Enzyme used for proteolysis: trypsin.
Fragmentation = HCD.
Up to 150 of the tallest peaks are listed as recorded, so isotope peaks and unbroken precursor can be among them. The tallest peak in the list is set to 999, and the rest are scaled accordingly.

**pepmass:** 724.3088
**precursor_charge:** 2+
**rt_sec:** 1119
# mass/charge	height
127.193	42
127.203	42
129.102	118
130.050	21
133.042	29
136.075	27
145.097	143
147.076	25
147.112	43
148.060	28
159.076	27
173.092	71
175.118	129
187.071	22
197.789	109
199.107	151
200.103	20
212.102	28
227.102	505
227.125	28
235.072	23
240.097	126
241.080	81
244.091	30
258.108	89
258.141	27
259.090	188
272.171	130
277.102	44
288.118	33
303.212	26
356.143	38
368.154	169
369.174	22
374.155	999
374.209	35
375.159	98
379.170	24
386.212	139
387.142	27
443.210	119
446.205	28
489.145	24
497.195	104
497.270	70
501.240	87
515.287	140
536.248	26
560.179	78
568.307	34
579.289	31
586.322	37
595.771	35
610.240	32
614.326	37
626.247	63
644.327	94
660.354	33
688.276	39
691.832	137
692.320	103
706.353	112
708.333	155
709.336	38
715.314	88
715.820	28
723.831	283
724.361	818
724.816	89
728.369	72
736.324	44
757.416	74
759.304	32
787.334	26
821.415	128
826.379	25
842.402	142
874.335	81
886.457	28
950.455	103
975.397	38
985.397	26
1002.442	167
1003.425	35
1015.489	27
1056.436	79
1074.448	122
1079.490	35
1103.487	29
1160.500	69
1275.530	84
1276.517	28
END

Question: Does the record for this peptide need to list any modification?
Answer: Yes, modified as follows: carbamidomethylation on C6.

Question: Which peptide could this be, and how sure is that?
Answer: TADGTC[Carbamidomethyl]NNLDNPR
Confidence in the match: 90%

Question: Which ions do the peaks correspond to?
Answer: y8 = 1002.442 | a2 = 145.097 | y7 = 842.402 | y3 = 386.212 | y2 = 272.171 | y1 = 175.118 | precursor-H2O++ = 715.314 | y4 = 501.240 | y11 = 1275.530 | y6 = 728.369 | b2 = 173.092 | y10 = 1160.500 | y5 = 614.326 | b3 = 288.118 | ADG internal = 244.091 | y9 = 1103.487 | immonium C(cam) = 133.042 | precursor-H2O++ 13C = 715.820

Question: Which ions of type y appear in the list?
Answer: y1, y2, y3, y4, y5, y6, y7, y8, y9, y10 and y11.

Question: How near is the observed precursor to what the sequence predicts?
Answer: theoretical_mz=724.3152; error=-8.8 ppm.

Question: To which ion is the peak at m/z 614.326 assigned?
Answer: m/z 614.326 is labelled y5, which refers to the last 5 residues (LDNPR), charge 1+.

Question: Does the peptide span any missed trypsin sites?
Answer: No missed sites.